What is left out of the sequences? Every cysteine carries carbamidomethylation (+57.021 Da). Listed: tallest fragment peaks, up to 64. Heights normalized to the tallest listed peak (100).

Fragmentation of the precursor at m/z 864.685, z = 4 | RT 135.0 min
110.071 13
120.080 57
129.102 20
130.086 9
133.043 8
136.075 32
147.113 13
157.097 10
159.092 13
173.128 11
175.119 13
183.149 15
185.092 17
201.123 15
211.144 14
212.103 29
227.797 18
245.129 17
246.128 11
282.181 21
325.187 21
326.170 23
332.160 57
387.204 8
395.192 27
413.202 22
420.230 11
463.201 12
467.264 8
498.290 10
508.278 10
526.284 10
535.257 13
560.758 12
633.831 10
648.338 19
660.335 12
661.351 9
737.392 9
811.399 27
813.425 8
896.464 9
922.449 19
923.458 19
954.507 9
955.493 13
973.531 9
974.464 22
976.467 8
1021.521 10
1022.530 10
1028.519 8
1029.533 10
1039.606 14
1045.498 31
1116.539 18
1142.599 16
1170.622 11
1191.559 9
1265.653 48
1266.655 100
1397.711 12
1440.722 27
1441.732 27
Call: LSVPTYGLQCTQAAPLDSIPNLAAYYIDCIK 90%
Modifications: only the fixed ones; Molecular formula: C155H243N37O48S2; Matched intensity: 38%; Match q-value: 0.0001; Species: Mus musculus
Ion assignments: 147.113 -> y1 | 420.230 -> y3 | 535.257 -> y4 | 648.338 -> y5 | 811.399 -> y6 | 974.464 -> y7 | 1045.498 -> y8 | 1116.539 -> y9 | 1440.722 -> y12 | 201.123 -> b2 | 498.290 -> b5 | 661.351 -> b6 | 129.102 -> y1-18 | 130.086 -> y1-17 | 282.181 -> b3-18 | 173.128 -> a2 | 325.187 -> IPN internal | 326.170 -> PLD internal | 413.202 -> PLDS internal | 467.264 -> PNLAA internal | 526.284 -> PLDSI internal | 660.335 -> PTYGLQ internal | 133.043 -> imm C(cam) | 136.075 -> imm Y | 1441.732 -> y12 isotope

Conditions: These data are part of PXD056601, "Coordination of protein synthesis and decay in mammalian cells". The sample material stems from Mus musculus. Digestion: trypsin. Note that the data were acquired on Orbitrap Exploris 480 with HCD fragmentation.